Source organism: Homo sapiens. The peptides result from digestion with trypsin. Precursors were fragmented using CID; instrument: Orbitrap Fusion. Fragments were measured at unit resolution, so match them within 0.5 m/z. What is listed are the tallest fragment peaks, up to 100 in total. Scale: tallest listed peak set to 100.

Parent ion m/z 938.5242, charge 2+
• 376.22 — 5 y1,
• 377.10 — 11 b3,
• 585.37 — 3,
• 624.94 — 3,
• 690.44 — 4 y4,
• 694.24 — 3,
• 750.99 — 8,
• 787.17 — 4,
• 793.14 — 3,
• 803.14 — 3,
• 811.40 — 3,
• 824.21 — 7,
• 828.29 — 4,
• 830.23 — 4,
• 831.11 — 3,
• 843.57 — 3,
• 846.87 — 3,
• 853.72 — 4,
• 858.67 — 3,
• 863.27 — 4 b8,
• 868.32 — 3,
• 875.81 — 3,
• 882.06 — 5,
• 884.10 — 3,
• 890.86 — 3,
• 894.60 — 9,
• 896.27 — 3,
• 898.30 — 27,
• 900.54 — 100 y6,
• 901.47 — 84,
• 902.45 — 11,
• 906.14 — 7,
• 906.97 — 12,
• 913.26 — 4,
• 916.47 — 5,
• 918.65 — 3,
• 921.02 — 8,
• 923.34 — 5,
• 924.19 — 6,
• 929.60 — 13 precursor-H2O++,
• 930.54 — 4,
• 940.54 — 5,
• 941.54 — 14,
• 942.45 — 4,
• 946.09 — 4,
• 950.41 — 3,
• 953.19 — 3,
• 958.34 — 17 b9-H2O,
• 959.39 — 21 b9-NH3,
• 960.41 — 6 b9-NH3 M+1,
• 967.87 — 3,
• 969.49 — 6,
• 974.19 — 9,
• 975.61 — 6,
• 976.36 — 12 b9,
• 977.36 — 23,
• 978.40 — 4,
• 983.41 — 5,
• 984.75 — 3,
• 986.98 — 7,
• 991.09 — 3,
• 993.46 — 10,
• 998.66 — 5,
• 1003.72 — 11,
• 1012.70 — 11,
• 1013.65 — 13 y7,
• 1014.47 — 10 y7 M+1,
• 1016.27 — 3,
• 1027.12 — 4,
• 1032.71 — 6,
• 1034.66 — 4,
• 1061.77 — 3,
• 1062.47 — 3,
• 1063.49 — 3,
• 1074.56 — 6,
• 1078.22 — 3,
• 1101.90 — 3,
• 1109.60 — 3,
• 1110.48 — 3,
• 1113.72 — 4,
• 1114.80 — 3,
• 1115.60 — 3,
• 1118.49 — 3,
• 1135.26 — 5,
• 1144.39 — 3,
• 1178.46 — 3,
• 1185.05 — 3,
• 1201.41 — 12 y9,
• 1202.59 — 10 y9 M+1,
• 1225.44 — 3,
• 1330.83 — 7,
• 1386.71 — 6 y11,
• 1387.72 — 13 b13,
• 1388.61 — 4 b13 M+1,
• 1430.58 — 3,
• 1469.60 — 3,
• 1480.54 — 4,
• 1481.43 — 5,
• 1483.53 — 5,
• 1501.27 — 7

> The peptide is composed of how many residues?
Its length is 15 residues.

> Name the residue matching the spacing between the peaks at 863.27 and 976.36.
The residue mass of leucine or isoleucine (L/I) is 113.08, which matches the gap of 113.09.

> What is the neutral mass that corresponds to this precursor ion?
1875.034 Da, i.e. (m/z − 1.00728) × 2.

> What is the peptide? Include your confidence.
{"NDFIGQSTIPLNSLK[+229.1629]": 0.99}

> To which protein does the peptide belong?
1-phosphatidylinositol 4,5-bisphosphate phosphodiesterase delta-1 (PLCD1, P51178), residues 713 to 727.

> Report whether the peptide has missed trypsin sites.
It has none.

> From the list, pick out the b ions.
b3, b8, b9 and b13.

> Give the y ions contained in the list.
y1, y4, y6, y7, y9 and y11.